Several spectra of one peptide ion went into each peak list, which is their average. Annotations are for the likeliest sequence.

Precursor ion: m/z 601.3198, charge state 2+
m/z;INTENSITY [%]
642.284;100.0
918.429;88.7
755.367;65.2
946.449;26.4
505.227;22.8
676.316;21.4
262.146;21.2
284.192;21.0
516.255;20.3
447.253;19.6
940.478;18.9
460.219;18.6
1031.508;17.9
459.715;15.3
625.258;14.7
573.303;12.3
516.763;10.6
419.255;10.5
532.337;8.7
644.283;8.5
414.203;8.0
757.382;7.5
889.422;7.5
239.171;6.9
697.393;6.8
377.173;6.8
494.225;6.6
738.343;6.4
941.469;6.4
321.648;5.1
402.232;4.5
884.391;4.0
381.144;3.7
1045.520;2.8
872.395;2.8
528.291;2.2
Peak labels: y2 +SR 262.146, y3 +D 377.173, y4 +Q 505.227, y5 +H 642.284, y5++ 321.648, y6 +L 755.367, y7 +Y 918.429, y7++ 459.715, y8 +L 1031.508, y8++ 516.255, b3 +GLL 284.192, b4 +Y 447.253, b6 +LH 697.393, b8 +QD 940.478, y5-NH3 625.258, y6-NH3 738.343, a4 419.255, internal-HQD 381.144, internal-YLH 414.203, internal-LHQD 494.225, y8++ iso1 516.763, b8 iso1 941.469
Peptide: GLLYLHQDSR [0.99]
Mods: none | Calculated monoisotopic mass: 1200.6251 Da | Share of listed intensity explained: 79%

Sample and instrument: Sample source (organism): Zea mays. Fragmented by CID.